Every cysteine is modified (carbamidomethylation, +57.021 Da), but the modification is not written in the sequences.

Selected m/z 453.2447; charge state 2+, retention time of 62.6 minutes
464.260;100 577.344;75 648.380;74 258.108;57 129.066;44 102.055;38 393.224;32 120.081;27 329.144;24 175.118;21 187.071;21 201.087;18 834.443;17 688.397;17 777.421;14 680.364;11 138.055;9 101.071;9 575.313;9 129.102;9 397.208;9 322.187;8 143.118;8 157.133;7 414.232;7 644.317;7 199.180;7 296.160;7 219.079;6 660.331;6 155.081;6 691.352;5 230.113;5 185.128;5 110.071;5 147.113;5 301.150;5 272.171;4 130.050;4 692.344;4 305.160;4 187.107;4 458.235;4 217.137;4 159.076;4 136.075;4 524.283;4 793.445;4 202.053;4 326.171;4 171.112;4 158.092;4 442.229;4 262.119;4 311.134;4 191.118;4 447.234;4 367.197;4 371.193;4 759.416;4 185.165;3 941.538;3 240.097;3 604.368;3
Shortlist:
- AGEALAAFR [0.99]
Modified residues: none
Molecular formula: C40H64N12O12
Theoretical neutral mass: 904.4767 Da
Share of listed intensity explained: 77%
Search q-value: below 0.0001
Residues whose order the peaks leave open: none
Interpreted peaks:
a2 101.07
E immonium 102.06
F immonium 120.08
b2 129.07
internal-AL-CO 157.13
y1-NH3 158.09
internal-GE-CO 159.08
y1 175.12
internal-AL 185.13
internal-GE 187.07
internal-EA 201.09
a3 230.11
b3-H2O 240.10
b3 258.11
a4 301.15
y2-NH3 305.16
b4-H2O 311.13
y2 322.19
b4 329.14
internal-GEAL 371.19
y3 393.22
a5 414.23
b5 442.23
y4-NH3 447.23
y4 464.26
y5 577.34
y6 648.38
y7-H2O 759.42
y7 777.42
y8 834.44

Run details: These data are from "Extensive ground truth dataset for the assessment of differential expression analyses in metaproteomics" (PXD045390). For digestion, trypsin was used. Instrument = Orbitrap Exploris 480; fragmentation = HCD.